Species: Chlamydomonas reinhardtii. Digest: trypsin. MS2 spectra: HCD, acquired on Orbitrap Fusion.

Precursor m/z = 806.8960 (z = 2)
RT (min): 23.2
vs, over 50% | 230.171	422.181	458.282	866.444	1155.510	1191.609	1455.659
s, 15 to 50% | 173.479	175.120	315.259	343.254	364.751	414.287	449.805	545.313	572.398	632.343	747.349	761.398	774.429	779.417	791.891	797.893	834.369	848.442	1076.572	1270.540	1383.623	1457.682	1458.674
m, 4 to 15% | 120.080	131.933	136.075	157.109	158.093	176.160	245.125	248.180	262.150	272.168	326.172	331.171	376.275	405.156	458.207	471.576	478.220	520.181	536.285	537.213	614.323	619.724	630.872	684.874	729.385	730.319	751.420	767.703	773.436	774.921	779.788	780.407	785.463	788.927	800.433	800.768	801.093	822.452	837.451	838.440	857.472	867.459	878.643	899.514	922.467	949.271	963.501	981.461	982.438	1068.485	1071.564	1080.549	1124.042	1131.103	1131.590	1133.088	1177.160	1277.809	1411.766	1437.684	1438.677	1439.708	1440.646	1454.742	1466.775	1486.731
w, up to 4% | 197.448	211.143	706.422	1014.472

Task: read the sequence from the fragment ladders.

The precursor at m/z 806.8960, charge 2+, has a neutral mass of 1611.777 Da.

y ladder as read from the C-terminus, with water plus a proton (19.018) as the base:
y1 175.120: +156.102 = R
y2 262.150: +87.030 = S
y3 422.181: +160.031 = C(+57.02)
y4 537.213: +115.032 = D
y6 747.349: +210.136 = a gap (could be L/I + P, in either order)
y7 834.369: +87.020 = S
y9 1068.485: +234.116 = a gap (could be A + Y, or F + S, or H + P, in either order)
y10 1155.510: +87.025 = S
y11 1270.540: +115.030 = D
From the last y ion to the whole peptide (MH+): 342.24 = L/I with the terminal +229.16

Series: b; read from: N-terminus; start: a proton (1.007):
b1 343.254: +342.247 = L/I with the terminal +229.16
b2 458.282: +115.028 = D
b3 545.313: +87.031 = S
b4 632.343: +87.030 = S
b5 779.417: +147.074 = F
b6 866.444: +87.027 = S
b7 963.501: +97.057 = P
b8 1076.572: +113.071 = L/I
b9 1191.609: +115.037 = D
b11 1438.677: +247.068 = a gap (could be C(+57.02) + S, in either order)
Subtracting water and the last b ion from MH+: 156.10 = R

Peptide matched to the spectrum: (tmt)-LDSSFSPLDC(cam)SR, computed mass 1611.777 Da. Note that the steps do not separate L from I.

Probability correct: 0.99
Interpreted peaks:
* 422.181 = y3+
* 1155.510 = y10+
* 1191.609 = b9+
* 866.444 = b6+
* 458.282 = b2+
* 230.171 = cleaved tag
* 1270.540 = y11+
* 797.893 = p-H2O++
* 779.417 = b5+
* 343.254 = b1+
* 747.349 = y6+
* 175.120 = y1+
* 834.369 = y7+
* 632.343 = b4+
* 848.442 = b6-H2O+
* 1076.572 = b8+
* 761.398 = b5-H2O+
* 315.259 = a1+
* 545.313 = b3+
* 981.461 = y8+
* 1068.485 = y9+
* 405.156 = y3-NH3+
* 730.319 = y6-NH3+
* 1438.677 = b11+
* 751.420 = a5+
* 537.213 = y4+
* 520.181 = y4-NH3+
* 326.172 = int. PLD
* 120.080 = imm F
* 262.150 = y2+
* 158.093 = y1-NH3+
* 245.125 = y2-NH3+
* 963.501 = b7+
* 157.109 = y1-H2O+
* 614.323 = b4-H2O+
* 211.143 = int. PL